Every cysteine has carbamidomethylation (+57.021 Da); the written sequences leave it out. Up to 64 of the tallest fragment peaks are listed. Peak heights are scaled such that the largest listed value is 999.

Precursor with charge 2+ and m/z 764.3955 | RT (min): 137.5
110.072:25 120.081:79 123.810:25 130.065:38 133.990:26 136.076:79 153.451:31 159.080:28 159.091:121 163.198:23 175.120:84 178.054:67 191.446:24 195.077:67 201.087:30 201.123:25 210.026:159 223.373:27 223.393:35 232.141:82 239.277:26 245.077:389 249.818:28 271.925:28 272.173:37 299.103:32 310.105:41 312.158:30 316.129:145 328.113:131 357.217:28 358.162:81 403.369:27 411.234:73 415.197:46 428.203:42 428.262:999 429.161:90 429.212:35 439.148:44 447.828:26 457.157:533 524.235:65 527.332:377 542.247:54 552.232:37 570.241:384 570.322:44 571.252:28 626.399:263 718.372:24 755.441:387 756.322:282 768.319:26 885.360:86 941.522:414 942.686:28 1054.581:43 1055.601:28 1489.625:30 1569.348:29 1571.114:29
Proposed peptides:
1. QTDELWEVVPVGR (confidence 0.99)
PTMs: none | Chemical formula: C68H106N18O22 | Monoisotopic mass: 1526.7729 Da | Error: +2.3 ppm | Matched intensity: 74% | Organism: Leishmania tarentolae | Stretches of unproven order: Q1-L5, P10-V11
Interpreted peaks:
110.072 25 none
120.081 79 none
123.810 25 none
130.065 38 none
133.990 26 none
136.076 79 none
153.451 31 none
159.080 28 none
159.091 121 W immonium
163.198 23 none
175.120 84 y1
178.054 67 none
191.446 24 none
195.077 67 none
201.087 30 none
201.123 25 none
210.026 159 none
223.373 27 none
223.393 35 none
232.141 82 y2
239.277 26 none
245.077 389 int DE
249.818 28 none
271.925 28 none
272.173 37 none
299.103 32 none
310.105 41 none
312.158 30 none
316.129 145 int WE
328.113 131 b3-17
357.217 28 none
358.162 81 int DEL
403.369 27 none
411.234 73 y4-17
415.197 46 int WEV
428.203 42 none
428.262 999 y4
429.161 90 none
429.212 35 int ELW
439.148 44 none
447.828 26 none
457.157 533 b4-17
524.235 65 none
527.332 377 y5
542.247 54 none
552.232 37 none
570.241 384 b5-17
570.322 44 none
571.252 28 none
626.399 263 y6
718.372 24 none
755.441 387 y7
756.322 282 b6-17
768.319 26 none
885.360 86 b7-17
941.522 414 y8
942.686 28 none
1054.581 43 none
1055.601 28 none
1489.625 30 none
1569.348 29 none
1571.114 29 none

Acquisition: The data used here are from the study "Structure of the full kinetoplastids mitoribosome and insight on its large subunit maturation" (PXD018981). The study's record names Leishmania tarentolae and Trypanosoma cruzi cruzi. Proteins were cut into peptides with trypsin. Note that the data were acquired on Q Exactive with HCD fragmentation.